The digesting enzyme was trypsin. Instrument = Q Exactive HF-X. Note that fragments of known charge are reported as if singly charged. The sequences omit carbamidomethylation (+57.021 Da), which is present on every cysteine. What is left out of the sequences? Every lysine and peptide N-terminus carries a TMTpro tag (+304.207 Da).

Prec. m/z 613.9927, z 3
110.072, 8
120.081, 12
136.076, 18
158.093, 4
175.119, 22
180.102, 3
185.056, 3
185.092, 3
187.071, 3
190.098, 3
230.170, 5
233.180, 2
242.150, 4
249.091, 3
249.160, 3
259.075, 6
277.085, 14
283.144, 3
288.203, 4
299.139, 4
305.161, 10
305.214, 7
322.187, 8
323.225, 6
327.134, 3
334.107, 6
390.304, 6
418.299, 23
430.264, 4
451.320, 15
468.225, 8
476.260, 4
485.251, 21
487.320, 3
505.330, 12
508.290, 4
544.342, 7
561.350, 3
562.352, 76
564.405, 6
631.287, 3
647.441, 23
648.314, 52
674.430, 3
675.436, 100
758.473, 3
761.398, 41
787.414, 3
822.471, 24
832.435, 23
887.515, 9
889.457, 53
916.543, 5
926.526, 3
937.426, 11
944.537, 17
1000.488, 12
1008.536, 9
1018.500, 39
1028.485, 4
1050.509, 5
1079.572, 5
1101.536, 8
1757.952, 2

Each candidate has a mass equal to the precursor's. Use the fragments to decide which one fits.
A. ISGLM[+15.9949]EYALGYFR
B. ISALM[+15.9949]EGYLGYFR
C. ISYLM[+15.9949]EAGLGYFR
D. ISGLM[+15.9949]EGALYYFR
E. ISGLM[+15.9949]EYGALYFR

D - ISGLM[+15.9949]EGALYYFR. Match counts for b and y ions: 10 for A, 5 for B, 5 for C, 15 for D and 10 for E.

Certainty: secure, 99%
Fragment assignments: 175.119 -> y1 +R; 322.187 -> y2 +F; 485.251 -> y3 +Y; 648.314 -> y4 +Y; 761.398 -> y5 +L; 832.435 -> y6 +A; 889.457 -> y7 +G; 1018.500 -> y8 +E; 418.299 -> b1 +I; 505.330 -> b2 +S; 562.352 -> b3 +G; 675.436 -> b4 +L; 822.471 -> b5 +M[+15.9949]; 1008.536 -> b7 +EG; 1079.572 -> b8 +A; 158.093 -> y1-NH3; 305.161 -> y2-NH3; 468.225 -> y3-NH3; 631.287 -> y4-NH3; 1000.488 -> y8-H2O; 1101.536 -> y9-CH4SO; 487.320 -> b2-H2O; 544.342 -> b3-H2O; 758.473 -> b5-CH4SO; 887.515 -> b6-CH4SO; 944.537 -> b7-CH4SO; 390.304 -> a1; 647.441 -> a4; 187.071 -> internal EG; 242.150 -> internal GAL; 249.091 -> internal M[+15.9949]E-CO; 259.075 -> internal M[+15.9949]E-H2O; 277.085 -> internal M[+15.9949]E; 299.139 -> internal YY-CO; 327.134 -> internal YY; 334.107 -> internal M[+15.9949]EG; 120.081 -> imm F; 136.076 -> imm Y; 305.214 -> whole tag